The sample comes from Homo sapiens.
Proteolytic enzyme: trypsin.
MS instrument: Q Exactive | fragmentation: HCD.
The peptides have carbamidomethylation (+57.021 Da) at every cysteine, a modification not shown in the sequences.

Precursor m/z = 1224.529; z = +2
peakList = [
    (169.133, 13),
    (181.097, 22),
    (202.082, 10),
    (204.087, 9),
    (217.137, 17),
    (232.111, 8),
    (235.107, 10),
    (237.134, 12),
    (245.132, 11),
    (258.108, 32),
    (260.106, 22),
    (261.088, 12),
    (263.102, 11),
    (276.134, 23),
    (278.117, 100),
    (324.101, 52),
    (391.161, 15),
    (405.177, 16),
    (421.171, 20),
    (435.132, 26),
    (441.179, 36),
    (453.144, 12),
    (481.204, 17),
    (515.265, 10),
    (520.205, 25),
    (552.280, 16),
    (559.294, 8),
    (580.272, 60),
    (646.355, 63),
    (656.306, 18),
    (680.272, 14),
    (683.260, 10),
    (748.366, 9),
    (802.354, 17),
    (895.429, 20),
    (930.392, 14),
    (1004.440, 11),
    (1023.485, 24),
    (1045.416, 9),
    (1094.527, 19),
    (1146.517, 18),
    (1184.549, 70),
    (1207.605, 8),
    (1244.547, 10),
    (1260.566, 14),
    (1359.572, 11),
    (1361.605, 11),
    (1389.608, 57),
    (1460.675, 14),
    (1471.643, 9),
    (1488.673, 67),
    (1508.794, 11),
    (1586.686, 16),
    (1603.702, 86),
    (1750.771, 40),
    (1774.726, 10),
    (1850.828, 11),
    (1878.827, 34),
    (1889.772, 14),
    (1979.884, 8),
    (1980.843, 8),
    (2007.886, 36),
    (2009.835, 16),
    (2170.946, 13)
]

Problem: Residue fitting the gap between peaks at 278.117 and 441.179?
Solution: For a gap of 163.062, the match is tyrosine (Y), with residue mass 163.063.

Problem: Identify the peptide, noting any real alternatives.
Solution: LMSNLDSNRDNEVDFQEYCV (confidence 99%)

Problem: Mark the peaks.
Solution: 202.082: SN internal, 217.137: a(2), 235.107: DF-CO internal, 245.132: b(2), 258.108: QE internal, 260.106: y(2)-H2O, 263.102: DF internal, 276.134: FQ internal, 278.117: y(2), 324.101: YC internal, 391.161: DFQ internal, 405.177: FQE internal, 421.171: QEY internal, 435.132: EYC-H2O internal, 441.179: y(3), 453.144: EYC internal, 520.205: DFQE internal, 559.294: b(5), 656.306: b(6)-H2O, 680.272: y(5)-H2O, 802.354: b(14) 2+, 1004.440: b(17) 2+, 1146.517: b(10), 1260.566: b(11), 1361.605: a(12), 1389.608: b(12), 1460.675: a(13), 1471.643: b(13)-NH3, 1488.673: b(13), 1586.686: b(14)-NH3, 1603.702: b(14), 1750.771: b(15), 1774.726: y(14), 1850.828: a(16), 1878.827: b(16), 1889.772: y(15), 1979.884: a(17), 2007.886: b(17), 2170.946: b(18)

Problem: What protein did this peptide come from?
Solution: Protein S100-A4 (S100A4, P26447), residues 58 to 77.

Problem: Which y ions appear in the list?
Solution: y2, y3, y14 and y15.